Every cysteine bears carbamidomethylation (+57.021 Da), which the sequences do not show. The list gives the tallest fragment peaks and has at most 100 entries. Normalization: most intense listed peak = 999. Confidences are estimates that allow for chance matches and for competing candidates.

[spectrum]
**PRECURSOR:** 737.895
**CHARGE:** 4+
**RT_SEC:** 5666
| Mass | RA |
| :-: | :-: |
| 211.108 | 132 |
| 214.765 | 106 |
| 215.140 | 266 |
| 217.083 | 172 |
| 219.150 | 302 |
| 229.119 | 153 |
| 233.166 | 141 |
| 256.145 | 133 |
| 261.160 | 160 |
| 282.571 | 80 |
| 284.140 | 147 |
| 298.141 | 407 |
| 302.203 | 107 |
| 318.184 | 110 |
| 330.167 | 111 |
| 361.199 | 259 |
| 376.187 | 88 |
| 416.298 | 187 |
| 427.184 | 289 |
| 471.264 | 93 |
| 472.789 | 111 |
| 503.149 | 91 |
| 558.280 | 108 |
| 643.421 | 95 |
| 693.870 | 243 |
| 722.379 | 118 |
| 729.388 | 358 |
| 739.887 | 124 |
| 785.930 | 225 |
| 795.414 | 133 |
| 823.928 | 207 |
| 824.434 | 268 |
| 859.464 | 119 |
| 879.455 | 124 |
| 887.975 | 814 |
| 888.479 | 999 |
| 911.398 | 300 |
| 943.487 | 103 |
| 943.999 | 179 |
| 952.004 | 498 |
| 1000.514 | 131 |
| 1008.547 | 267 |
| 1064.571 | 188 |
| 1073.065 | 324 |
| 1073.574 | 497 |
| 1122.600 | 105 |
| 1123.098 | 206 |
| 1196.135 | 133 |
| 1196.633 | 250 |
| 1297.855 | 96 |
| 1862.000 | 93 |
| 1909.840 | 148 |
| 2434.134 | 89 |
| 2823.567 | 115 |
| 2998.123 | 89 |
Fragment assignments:
  416.298 y3
  693.870 y11^2+
  729.388 y12^2+
  785.930 y13^2+
  859.464 y14^2+
  887.975 y15^2+
  952.004 y16^2+
  1008.547 y17^2+
  1073.065 y18^2+
  1122.600 y19^2+
  1196.135 y20^2+
  229.119 b2
  558.280 b5
  879.455 y15-17^2+
  943.487 y16-17^2+
  211.108 b2-18
  298.141 b3-18
  427.184 b4-18
  217.083 internal SE
  233.166 internal IF-28
  261.160 internal IF
  318.184 internal GFL
  330.167 internal SEI
  376.187 internal FVE
  888.479 y15^2+ isotope
  1073.574 y18^2+ isotope
  1123.098 y19^2+ isotope
  1196.633 y20^2+ isotope
Peptide: (ac)-SVSEIFVELQGFLAAEQDIREEIRK
Confidence: very strong, 99%
Runners-up: none in contention
Elemental formula: C131H210N34O43; Calculated monoisotopic mass: 2947.5291 Da; Share of listed intensity explained: 64%; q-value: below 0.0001; Organism: Homo sapiens; Measured neutral mass: 2947.551 Da

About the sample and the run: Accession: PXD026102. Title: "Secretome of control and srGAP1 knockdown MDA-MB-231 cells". organism=Homo sapiens. Sample conditions: strain: MDA-MB-231; material: conditioned medium (secretome); health: breast cancer; time: 48 h conditioning. enzyme=trypsin. Spectrometer: Q Exactive HF.